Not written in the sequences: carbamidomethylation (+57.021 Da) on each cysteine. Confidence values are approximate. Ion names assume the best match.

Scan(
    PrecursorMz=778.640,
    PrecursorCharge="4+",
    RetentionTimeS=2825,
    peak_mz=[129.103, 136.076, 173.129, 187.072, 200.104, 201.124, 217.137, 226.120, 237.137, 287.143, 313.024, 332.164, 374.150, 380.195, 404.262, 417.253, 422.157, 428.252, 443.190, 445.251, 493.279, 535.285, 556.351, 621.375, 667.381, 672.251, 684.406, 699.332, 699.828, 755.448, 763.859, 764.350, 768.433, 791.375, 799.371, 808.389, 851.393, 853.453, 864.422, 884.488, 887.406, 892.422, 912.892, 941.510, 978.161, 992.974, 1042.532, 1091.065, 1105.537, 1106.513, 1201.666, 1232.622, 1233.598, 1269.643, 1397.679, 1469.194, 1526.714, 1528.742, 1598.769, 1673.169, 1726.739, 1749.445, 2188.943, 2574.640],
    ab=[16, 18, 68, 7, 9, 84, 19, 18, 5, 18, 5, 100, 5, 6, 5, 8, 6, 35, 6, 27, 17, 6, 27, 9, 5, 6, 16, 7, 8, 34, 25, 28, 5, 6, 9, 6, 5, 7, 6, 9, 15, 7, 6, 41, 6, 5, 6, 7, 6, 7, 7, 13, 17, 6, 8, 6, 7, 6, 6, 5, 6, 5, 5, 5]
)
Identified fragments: y4 at 428.252, y5 +K at 556.351, y6 +Q at 684.406, y7 +A at 755.448, y8 +E at 884.488, y9 +G at 941.510, y10^2 +Q at 535.285, y12 +EA at 1269.643, b2 +TV at 201.124, b3 +M at 332.164, b4 +I at 445.251, y6-17 at 667.381, b20-17^2 at 1105.537, a2 at 173.129, a4 at 417.253, int. GE at 187.072, int. AQ at 200.104, int. PQ at 226.120, int. PGPQ at 380.195, int. EEY at 422.157, int. PGPQL at 493.279, int. PGPQLK at 621.375, imm. Y at 136.076
Leading candidate: TVMIPGPQLKPEEEYEEAQGEAQKPQLA with an M+1 precursor (0.90)
PTMs: none
Chemical formula: C136H216N34O47S
Theoretical neutral mass: 3109.5278 Da
Intensity explained: 61%
Bonds covered: 11 of 27
Protein match: Large ribosomal subunit protein mL45 (MRPL45, Q9BRJ2)
Residues: 279-306

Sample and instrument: Organism(s): Homo sapiens. MS/MS fragmentation: HCD.